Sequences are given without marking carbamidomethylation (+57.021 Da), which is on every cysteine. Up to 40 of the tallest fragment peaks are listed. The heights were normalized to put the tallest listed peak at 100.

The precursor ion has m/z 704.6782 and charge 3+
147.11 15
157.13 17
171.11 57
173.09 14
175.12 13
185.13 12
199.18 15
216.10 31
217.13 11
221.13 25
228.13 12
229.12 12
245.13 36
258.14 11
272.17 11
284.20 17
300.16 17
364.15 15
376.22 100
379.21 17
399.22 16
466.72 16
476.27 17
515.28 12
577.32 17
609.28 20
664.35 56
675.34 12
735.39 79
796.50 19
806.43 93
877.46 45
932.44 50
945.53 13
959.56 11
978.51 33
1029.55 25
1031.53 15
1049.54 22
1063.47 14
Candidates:
- VALDFEQEMATAAASTSLEK 0.99
PTMs: none
Calculated mass: 2111.0093 Da
Mass error: +1.7 ppm
Backbone bonds with an ion: 14 of 19
Protein match: Actin (PSYICH_LOCUS1990, A0A9P0G364)
Protein positions: 220-239
Taxon: Psylliodes chrysocephalus
Precursor neutral mass: 2111.013 Da
Order taken from the database: V1-A2, F5-E6, Q7-E8, S17-E19
Fragment annotation: 147.11 is y1; 157.13 is int AL-CO; 171.11 is b2; 173.09 is int AT; 185.13 is int AL; 229.12 is int LD; 258.14 is y2-H2O; 284.20 is b3; 300.16 is int ALD; 399.22 is b4; 476.27 is y4; 577.32 is y5; 664.35 is y6; 675.34 is b6; 735.39 is y7; 806.43 is y8; 877.46 is y9; 932.44 is b8; 978.51 is y10; 1031.53 is y11-H2O; 1049.54 is y11; 1063.47 is b9

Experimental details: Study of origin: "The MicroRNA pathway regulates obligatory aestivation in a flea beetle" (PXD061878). Source organism: Psylliodes chrysocephalus. Conditions of this sample: material: whole body, adult females (pool of 4). Protease used: trypsin. Precursors were fragmented using HCD; instrument: Q Exactive.